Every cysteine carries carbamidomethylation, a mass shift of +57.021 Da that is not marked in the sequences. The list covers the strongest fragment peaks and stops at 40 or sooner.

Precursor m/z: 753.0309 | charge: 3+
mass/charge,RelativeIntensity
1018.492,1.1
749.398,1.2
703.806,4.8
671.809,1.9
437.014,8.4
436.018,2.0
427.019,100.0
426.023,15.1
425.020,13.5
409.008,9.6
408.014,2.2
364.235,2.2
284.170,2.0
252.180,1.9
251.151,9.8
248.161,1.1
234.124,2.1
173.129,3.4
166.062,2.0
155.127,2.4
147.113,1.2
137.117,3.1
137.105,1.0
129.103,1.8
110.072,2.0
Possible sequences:
1. LHISPSNM[+15.9949]TNQNTNEYLEK[+8.0142], probability 0.90
Modified residues: oxidation on M8 and a heavy SILAC label on K19
Elemental formula: C88[13C]6H149N25[15N]2O35S
Precursor error: +6.0 ppm
Matched intensity: 12%
Cleavages seen: 6 of 18
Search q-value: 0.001
Protein: Histone deacetylase 1 (HDAC1, Q13547)
Location: 343-361
Precursor neutral mass: 2256.071 Da
Stretches of unproven order: L1-H2, S4-N7, M8-Q11, N12-L17
Marked peaks: 110.07 [H immonium] | 137.12 [y(1)-H2O] | 155.13 [y(1)] | 251.15 [b(2)] | 284.17 [y(2)] | 364.24 [b(3)] | 749.40 [b(7)] | 1018.49 [y(8)]

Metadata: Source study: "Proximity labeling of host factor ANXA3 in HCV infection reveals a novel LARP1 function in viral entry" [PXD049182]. Sample details: organism: Homo sapiens; hepatitis C virus; strain: Huh7.5; material: cell lysate streptavidin pull-down; extract: biotinylated proteins, streptavidin enrichment, in-gel trypsin digest. The protein sample was treated with trypsin for digestion. Note that the data were acquired on Q Exactive with HCD fragmentation.